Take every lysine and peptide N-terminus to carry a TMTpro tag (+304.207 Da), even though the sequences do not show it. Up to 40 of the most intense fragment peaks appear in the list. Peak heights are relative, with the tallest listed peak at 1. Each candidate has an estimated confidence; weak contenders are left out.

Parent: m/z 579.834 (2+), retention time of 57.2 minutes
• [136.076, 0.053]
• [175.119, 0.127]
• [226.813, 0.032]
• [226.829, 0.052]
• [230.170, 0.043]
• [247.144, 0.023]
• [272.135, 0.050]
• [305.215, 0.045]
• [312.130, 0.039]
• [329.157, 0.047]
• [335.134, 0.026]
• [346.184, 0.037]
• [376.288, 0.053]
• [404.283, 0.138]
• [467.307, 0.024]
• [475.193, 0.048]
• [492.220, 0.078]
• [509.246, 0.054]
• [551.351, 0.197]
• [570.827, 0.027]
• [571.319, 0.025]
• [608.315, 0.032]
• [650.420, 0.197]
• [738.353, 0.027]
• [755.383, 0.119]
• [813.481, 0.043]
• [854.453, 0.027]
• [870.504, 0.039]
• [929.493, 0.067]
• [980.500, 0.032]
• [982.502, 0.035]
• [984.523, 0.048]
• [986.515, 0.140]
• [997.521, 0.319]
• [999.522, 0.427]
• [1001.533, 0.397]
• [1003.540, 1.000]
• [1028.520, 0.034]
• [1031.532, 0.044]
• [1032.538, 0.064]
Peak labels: 175.119 [y1 +R], 346.184 [y3 +GN], 509.246 [y4 +Y], 608.315 [y5 +V], 755.383 [y6 +F], 404.283 [b1 +V], 551.351 [b2 +F], 650.420 [b3 +V], 813.481 [b4 +Y], 870.504 [b5 +G], 272.135 [y2-NH3], 329.157 [y3-NH3], 492.220 [y4-NH3], 738.353 [y6-NH3], 376.288 [a1], 570.827 [p-H2O 2+], 571.319 [p-NH3 2+], 335.134 [YGN internal], 136.076 [imm. Y], 305.215 [tag ion]
Peptide call: VFVYGNR, probability 0.99
Mods: only the fixed ones; Elemental formula: C48[13C]7H84N12[15N]2O13; Monoisotopic mass: 1157.6518 Da; Cleavages seen: 6 of 6; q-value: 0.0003; Neutral mass: 1157.653 Da; Order not shown by the fragments: none

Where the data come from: Protein digestion was performed with trypsin. What were the spectra measured on? Orbitrap Fusion Lumos.